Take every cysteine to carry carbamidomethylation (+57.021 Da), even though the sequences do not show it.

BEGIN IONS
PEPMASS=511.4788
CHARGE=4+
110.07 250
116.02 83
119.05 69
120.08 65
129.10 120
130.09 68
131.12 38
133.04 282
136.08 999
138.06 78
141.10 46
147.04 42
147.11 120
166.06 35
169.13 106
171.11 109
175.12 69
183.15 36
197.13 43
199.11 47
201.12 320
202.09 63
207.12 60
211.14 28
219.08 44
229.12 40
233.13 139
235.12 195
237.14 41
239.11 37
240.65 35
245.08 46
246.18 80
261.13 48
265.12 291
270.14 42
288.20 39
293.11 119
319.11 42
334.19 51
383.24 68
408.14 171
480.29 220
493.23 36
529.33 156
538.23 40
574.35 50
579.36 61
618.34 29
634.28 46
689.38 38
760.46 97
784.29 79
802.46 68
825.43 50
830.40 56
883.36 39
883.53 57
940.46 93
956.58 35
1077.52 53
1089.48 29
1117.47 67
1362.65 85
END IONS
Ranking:
* YEDICPSTHN(deam)MDVPHVK: 99%
Modified residues: deamidation on N10; Chemical formula: C87H131N23O30S2; Calculated monoisotopic mass: 2041.8874 Da; Precursor error: -0.6 ppm; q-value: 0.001
Peak labels: {"imm. Y": 136.08, "internal-DI-CO": 201.12, "a2": 265.12, "imm. C(cam)": 133.04, "imm. H": 110.07, "y4": 480.29, "internal-PH": 235.12, "b3": 408.14, "y1-H2O": 129.10, "y1": 147.11, "b2": 293.11, "internal-VP-CO": 169.13, "y8": 940.46, "y12": 1362.65, "y2": 246.18, "y1-NH3": 130.09, "y3": 383.24, "y5": 579.36, "internal-PH-CO": 207.12, "y9": 1077.52, "internal-VPH": 334.19, "y7": 825.43, "internal-ED": 245.08, "internal-VP": 197.13, "internal-HV": 237.14, "internal-DI": 229.12, "internal-PSTHN(deam)": 538.23, "internal-TH": 239.11, "y4^2": 240.65}

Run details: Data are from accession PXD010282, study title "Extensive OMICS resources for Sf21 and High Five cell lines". The study's record names Spodoptera frugiperda and Trichoplusia ni. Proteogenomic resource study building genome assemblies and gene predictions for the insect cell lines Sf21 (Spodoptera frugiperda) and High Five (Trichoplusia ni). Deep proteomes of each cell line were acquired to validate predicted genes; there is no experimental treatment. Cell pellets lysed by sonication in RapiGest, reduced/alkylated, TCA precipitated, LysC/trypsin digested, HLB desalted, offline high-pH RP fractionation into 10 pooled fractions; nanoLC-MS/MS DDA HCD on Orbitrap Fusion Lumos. Sample details: strain: Sf21; material: cells; extract: tryptic peptides, high pH reversed-phase prefractionated; method: MaxQuant Andromeda peak list, HCD FTMS. Digestion protease: trypsin. These are deconvoluted peaks, so an ion of higher charge, the precursor included, can appear at its 1+ m/z.